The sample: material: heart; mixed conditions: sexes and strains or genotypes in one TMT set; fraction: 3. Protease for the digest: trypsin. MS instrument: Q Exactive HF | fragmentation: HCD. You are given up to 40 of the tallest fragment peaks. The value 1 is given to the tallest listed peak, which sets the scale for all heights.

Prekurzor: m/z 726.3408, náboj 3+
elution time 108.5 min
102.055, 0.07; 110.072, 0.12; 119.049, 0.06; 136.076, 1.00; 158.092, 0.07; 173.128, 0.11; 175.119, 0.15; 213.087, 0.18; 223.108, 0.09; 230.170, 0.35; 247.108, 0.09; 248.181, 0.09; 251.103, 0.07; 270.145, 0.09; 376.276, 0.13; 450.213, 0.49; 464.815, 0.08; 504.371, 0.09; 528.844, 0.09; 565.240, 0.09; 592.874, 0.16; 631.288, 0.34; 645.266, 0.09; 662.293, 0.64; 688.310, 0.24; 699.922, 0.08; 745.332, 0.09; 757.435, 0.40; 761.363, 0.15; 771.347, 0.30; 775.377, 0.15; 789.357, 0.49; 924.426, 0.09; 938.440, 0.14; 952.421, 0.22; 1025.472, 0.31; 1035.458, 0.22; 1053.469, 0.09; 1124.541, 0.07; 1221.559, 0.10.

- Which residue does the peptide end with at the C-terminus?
  It is arginine (R).

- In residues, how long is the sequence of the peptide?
  18 residues in total.

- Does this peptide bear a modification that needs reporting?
  Yes, report a TMT 6/10/11-plex tag on the N-terminus.

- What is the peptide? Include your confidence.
  [TMT6plex]-DNGDGTYTVSYLPDMSGR
Match confidence: confident, 99%

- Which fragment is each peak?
  136.076 Y immonium, 662.293 y6, 450.213 y4, 789.357 b6, 230.170 tag ion, 631.288 b4, 1025.472 y9, 771.347 b6-H2O, 688.310 b5, 1035.458 b8-H2O, 952.421 b7, 213.087 internal PD, 175.119 y1, 775.377 y7, 761.363 a6, 938.440 y8, 1221.559 b10-H2O, 223.108 internal SY-CO, 645.266 y6-NH3, 565.240 y5, 1053.469 b8, 924.426 a7, 158.092 y1-NH3, 1124.541 y10, 251.103 internal SY

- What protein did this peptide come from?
  Filamin-C (Flnc, Q8VHX6), residues 1593 to 1610.